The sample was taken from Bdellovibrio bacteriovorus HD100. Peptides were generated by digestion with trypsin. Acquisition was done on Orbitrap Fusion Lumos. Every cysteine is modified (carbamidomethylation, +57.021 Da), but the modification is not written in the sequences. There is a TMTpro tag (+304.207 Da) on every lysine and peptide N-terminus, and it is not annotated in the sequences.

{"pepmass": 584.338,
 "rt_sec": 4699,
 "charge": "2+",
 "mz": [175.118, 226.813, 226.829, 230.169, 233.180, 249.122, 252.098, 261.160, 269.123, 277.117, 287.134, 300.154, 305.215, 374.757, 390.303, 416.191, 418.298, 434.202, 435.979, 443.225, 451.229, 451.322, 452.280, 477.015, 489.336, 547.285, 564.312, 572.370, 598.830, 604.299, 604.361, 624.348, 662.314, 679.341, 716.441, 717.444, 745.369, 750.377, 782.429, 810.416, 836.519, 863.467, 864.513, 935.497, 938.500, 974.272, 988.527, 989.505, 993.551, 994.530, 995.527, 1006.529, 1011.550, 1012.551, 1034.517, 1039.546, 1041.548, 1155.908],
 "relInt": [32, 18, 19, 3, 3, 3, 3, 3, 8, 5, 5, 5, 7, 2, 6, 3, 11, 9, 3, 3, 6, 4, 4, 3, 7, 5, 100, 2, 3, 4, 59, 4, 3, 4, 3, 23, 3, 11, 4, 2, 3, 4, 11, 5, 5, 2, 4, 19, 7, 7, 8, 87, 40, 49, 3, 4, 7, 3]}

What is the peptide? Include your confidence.
IADLFER, high, 99%

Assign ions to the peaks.
175.118 y1; 451.229 y3; 564.312 y4; 679.341 y5; 750.377 y6; 418.298 b1; 489.336 b2; 604.361 b3; 717.444 b4; 864.513 b5; 993.551 b6; 287.134 y2-NH3; 434.202 y3-NH3; 547.285 y4-NH3; 662.314 y5-NH3; 390.303 a1; 836.519 a5; 249.122 internal FE-CO; 261.160 internal LF; 277.117 internal FE; 300.154 internal ADL; 305.215 cleaved tag

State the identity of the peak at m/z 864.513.
The signal at m/z 864.513 is annotated b5: the first 5 residues (IADLF), charge 1+.

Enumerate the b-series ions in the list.
b1, b2, b3, b4, b5 and b6.